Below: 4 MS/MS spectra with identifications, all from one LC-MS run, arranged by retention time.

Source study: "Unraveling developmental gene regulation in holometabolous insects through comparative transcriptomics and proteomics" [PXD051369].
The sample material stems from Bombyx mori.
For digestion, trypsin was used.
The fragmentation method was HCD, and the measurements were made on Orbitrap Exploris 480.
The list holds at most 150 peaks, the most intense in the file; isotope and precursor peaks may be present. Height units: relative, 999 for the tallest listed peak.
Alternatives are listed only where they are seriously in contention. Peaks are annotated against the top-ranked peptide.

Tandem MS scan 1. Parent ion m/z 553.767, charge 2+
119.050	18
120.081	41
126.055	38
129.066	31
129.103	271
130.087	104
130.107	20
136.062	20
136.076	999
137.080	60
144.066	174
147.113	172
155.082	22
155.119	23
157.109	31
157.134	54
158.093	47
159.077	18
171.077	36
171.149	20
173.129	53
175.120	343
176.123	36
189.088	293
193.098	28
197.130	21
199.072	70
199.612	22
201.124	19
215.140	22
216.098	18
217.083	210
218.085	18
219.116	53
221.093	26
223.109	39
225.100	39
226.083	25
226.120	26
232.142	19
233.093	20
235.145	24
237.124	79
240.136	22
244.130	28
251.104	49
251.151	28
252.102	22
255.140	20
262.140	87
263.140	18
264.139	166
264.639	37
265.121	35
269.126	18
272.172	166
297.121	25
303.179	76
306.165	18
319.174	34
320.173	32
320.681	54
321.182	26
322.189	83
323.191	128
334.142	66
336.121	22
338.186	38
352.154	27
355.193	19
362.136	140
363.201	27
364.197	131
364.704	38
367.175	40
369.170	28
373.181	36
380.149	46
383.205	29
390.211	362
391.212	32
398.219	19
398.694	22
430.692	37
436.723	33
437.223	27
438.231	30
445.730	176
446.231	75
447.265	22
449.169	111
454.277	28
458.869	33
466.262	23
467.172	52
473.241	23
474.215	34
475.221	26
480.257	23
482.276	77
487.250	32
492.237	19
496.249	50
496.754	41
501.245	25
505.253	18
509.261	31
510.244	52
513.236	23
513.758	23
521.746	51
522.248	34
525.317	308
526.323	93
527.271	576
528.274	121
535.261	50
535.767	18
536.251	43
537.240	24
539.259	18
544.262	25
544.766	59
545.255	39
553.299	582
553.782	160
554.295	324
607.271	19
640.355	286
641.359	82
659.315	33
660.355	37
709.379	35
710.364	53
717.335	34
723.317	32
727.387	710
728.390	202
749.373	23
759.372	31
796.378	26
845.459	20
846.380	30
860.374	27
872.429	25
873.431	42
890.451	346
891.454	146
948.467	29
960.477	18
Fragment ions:
175.120: y1
303.179: y2
390.211: y3
527.271: y4
264.139: y4^2
640.355: y5
320.681: y5^2
727.387: y6
364.197: y6^2
890.451: y7
445.730: y7^2
496.249: y8^2
217.083: b2
380.149: b3
157.109: y1-H2O
158.093: y1-NH3
373.181: y3-NH3
509.261: y4-H2O
510.244: y4-NH3
709.379: y6-H2O
710.364: y6-NH3
355.193: y6-H2O^2
873.431: y7-NH3
436.723: y7-H2O^2
487.250: y8-H2O^2
199.072: b2-H2O
362.136: b3-H2O
449.169: b4-H2O
189.088: a2
352.154: a3
544.766: precursor-H2O^2
545.255: precursor-NH3^2
173.129: int(SL-CO)
201.124: int(SL)
216.098: int(SQ)
223.109: int(YS-CO)
225.100: int(HS)
233.093: int(YS-H2O)
237.124: int(TY-CO)
251.104: int(YS)
251.151: int(LH)
265.121: int(TY)
320.173: int(SLH-H2O)
338.186: int(SLH)
501.245: int(YSLH)
136.076: imm(Y)
137.080: imm(Y) isotope
176.123: y1 isotope
218.085: b2 isotope
264.639: y4^2 isotope
321.182: y5^2 isotope
391.212: y3 isotope
437.223: y7-H2O^2 isotope
446.231: y7^2 isotope
496.754: y8^2 isotope
528.274: y4 isotope
641.359: y5 isotope
728.390: y6 isotope
891.454: y7 isotope
Candidate peptides: {"DTYSLHSQR": "99%"}
Monoisotopic mass: 1105.5152 Da | Order not fixed by the main ion series: none

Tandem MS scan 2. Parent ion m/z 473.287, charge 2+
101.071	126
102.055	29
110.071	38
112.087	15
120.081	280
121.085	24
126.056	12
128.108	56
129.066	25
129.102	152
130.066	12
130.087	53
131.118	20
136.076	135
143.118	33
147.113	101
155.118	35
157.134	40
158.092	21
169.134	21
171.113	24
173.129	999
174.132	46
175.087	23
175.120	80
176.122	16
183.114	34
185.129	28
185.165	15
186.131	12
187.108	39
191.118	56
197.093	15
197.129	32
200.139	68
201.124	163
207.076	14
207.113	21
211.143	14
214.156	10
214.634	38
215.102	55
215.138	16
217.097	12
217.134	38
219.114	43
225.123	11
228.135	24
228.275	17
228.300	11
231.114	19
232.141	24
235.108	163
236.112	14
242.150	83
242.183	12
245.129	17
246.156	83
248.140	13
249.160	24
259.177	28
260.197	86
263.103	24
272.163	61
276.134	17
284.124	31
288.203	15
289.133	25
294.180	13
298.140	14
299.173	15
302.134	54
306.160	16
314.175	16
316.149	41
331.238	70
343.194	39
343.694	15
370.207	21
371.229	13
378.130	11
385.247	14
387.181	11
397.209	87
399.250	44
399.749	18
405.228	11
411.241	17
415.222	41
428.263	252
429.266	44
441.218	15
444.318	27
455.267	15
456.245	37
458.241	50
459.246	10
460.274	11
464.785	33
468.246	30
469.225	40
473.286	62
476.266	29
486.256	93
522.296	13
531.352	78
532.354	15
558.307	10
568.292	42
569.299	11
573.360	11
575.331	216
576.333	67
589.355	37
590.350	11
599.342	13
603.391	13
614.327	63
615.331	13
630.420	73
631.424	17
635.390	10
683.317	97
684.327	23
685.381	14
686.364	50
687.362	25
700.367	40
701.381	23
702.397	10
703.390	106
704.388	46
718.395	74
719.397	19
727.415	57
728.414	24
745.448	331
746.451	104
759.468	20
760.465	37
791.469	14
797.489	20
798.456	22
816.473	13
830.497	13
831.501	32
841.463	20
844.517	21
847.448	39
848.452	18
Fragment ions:
147.113: y1
260.197: y2
331.238: y3
444.318: y4
531.352: y5
630.420: y6
745.448: y7
844.517: y8
201.124: b2
316.149: b3
415.222: b4
129.102: y1-H2O
130.087: y1-NH3
183.114: b2-H2O
298.140: b3-H2O
397.209: b4-H2O
173.129: a2
473.286: precursor^2
272.163: int(SLA)
284.124: int(DVS-H2O)
302.134: int(DVS)
371.229: int(VSLA)
385.247: int(SLAL)
174.132: a2 isotope
532.354: y5 isotope
631.424: y6 isotope
746.451: y7 isotope
Candidate peptides: {"TVDVSLALK": "99%"}
Monoisotopic mass: 944.5542 Da | Taxon: Bombyx mori | Order not fixed by the main ion series: none
Probable co-eluting peptide: DFDVFM(+15.99)R, 2+, precursor 473.21. Ions: y1 175.120, b2 263.103, b3 378.130, y3 469.225, y4 568.292, y5 683.317

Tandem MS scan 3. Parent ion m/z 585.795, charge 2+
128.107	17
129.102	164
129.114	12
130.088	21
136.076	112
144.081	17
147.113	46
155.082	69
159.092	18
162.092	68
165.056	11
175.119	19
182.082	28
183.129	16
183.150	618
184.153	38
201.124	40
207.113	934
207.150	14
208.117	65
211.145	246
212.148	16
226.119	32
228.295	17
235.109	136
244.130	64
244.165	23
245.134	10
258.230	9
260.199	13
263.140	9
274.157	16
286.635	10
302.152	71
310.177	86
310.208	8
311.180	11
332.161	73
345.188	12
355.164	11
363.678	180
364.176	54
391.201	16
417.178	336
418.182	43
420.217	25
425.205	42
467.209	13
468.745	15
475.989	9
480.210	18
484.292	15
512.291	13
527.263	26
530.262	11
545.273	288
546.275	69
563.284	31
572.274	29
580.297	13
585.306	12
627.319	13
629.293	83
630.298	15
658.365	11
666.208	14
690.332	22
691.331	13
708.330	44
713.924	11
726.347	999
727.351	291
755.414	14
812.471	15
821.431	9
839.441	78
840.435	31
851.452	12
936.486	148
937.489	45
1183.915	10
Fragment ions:
182.082: y1
310.177: y2
425.205: y3
572.274: y4
629.293: y5
726.347: y6
363.678: y6^2
839.441: y7
420.217: y7^2
936.486: y8
468.745: y8^2
235.109: b2
332.161: b3
708.330: y6-H2O
355.164: y6-NH3^2
821.431: y7-H2O
207.113: a2
155.082: int(PG)
183.150: int(PL-CO)
211.145: int(PL)
244.130: int(DK)
302.152: int(PGF)
391.201: int(FDK)
417.178: int(PGFD)
512.291: int(PLPGF)
545.273: int(PGFDK)
627.319: int(PLPGFD)
136.076: imm(Y)
184.153: int(PL-CO) isotope
208.117: a2 isotope
212.148: int(PL) isotope
245.134: int(DK) isotope
311.180: y2 isotope
364.176: y6^2 isotope
418.182: int(PGFD) isotope
546.275: int(PGFDK) isotope
630.298: y5 isotope
727.351: y6 isotope
937.489: y8 isotope
Candidate peptides: {"SFPLPGFDKY": "99%"}
Monoisotopic mass: 1169.5757 Da | Taxon: Bombyx mori | Order not fixed by the main ion series: S1-F2

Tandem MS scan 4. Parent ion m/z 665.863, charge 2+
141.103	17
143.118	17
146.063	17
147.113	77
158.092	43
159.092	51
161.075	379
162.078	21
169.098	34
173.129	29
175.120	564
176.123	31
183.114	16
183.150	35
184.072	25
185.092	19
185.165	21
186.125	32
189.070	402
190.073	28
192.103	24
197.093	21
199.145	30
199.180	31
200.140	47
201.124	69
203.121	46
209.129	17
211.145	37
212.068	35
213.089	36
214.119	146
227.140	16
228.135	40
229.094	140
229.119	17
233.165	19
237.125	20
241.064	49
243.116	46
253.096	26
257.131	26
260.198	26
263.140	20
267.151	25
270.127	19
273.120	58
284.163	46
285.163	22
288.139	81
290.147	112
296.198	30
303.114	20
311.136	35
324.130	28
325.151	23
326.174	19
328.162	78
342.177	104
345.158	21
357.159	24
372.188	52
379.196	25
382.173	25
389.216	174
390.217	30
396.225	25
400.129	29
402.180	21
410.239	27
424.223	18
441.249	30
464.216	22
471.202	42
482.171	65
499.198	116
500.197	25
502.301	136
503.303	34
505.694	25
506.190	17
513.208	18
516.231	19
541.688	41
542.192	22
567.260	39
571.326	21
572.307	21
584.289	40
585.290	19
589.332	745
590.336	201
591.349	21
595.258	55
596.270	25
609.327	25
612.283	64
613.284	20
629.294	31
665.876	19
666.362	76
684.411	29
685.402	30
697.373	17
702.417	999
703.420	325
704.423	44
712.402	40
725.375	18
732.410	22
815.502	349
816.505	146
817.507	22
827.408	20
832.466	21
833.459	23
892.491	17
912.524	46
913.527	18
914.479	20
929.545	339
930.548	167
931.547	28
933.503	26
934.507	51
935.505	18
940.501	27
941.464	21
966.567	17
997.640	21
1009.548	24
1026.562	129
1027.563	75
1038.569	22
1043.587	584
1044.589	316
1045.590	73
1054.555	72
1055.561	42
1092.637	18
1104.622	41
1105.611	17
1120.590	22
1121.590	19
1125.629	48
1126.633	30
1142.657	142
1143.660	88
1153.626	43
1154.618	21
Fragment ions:
175.120: y1
290.147: y2
389.216: y3
502.301: y4
589.332: y5
702.417: y6
815.502: y7
929.545: y8
1043.587: y9
1142.657: y10
189.070: b2
288.139: b3
402.180: b4
516.231: b5
158.092: y1-NH3
273.120: y2-NH3
372.188: y3-NH3
571.326: y5-H2O
572.307: y5-NH3
684.411: y6-H2O
912.524: y8-NH3
1026.562: y9-NH3
1125.629: y10-NH3
270.127: b3-H2O
499.198: b5-NH3
612.283: b6-NH3
725.375: b7-NH3
161.075: a2
173.129: int(LS-CO)
183.114: int(LS-H2O)
186.125: int(VN-CO)
200.140: int(NL-CO)
201.124: int(LS)
214.119: int(VN)
228.135: int(NL)
229.094: int(NN)
328.162: int(VNN)
342.177: int(NNL)
345.158: int(MVN)
441.249: int(VNNL)
162.078: a2 isotope
176.123: y1 isotope
190.073: b2 isotope
390.217: y3 isotope
500.197: b5-NH3 isotope
503.303: y4 isotope
590.336: y5 isotope
613.284: b6-NH3 isotope
703.420: y6 isotope
704.423: y6 2nd isotope
816.505: y7 isotope
817.507: y7 2nd isotope
913.527: y8-NH3 isotope
930.548: y8 isotope
931.547: y8 2nd isotope
1027.563: y9-NH3 isotope
1044.589: y9 isotope
1045.590: y9 2nd isotope
1126.633: y10-NH3 isotope
1143.660: y10 isotope
Candidate peptides: {"GMVNNLLSIVDR": "99%"}
Monoisotopic mass: 1329.7075 Da | Order not fixed by the main ion series: G1-M2